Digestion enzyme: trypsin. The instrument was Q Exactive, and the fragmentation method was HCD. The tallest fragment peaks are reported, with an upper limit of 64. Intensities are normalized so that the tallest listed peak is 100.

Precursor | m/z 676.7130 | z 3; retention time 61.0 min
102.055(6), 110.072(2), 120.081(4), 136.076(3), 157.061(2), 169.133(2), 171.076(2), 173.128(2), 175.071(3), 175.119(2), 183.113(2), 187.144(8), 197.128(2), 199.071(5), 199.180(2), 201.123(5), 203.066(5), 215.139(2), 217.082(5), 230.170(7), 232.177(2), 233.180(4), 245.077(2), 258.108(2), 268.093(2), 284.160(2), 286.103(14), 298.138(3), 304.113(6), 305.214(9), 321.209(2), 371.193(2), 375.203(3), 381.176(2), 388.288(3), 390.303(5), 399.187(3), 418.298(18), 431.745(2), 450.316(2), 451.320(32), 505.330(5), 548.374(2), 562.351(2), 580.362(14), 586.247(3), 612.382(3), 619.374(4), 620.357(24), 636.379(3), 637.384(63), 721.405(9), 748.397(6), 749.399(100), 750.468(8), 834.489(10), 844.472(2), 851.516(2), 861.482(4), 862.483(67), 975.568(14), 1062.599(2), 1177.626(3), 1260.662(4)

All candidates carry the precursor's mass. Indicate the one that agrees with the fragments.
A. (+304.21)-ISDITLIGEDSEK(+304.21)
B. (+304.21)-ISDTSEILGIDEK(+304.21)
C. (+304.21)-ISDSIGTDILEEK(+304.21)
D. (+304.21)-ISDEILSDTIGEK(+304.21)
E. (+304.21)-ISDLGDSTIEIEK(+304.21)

(+304.21)-ISDEILSDTIGEK(+304.21), choice D. Match counts for b and y ions: 6 for A, 6 for B, 5 for C, 13 for D and 5 for E.

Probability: 0.99
Peak assignments:
| m/z | ion |
|---|---|
| 451.32 | y1 |
| 580.36 | y2 |
| 637.38 | y3 |
| 750.47 | y4 |
| 851.52 | y5 |
| 418.30 | b1 |
| 505.33 | b2 |
| 620.36 | b3 |
| 749.40 | b4 |
| 862.48 | b5 |
| 975.57 | b6 |
| 1062.60 | b7 |
| 1177.63 | b8 |
| 562.35 | y2-H2O |
| 619.37 | y3-H2O |
| 834.49 | y5-NH3 |
| 844.47 | b5-H2O |
| 1260.66 | b9-H2O |
| 390.30 | a1 |
| 721.41 | a4 |
| 173.13 | int(LS-CO) |
| 175.07 | int(SD-CO) |
| 183.11 | int(LS-H2O) |
| 187.14 | int(TI-CO) |
| 197.13 | int(TI-H2O) |
| 199.07 | int(DT-H2O) |
| 201.12 | int(LS) |
| 203.07 | int(SD) |
| 215.14 | int(TI) |
| 217.08 | int(DT) |
| 245.08 | int(DE) |
| 286.10 | int(SDT-H2O) |
| 304.11 | int(SDT) |
| 102.06 | Imm-E |
| 305.21 | whole tag |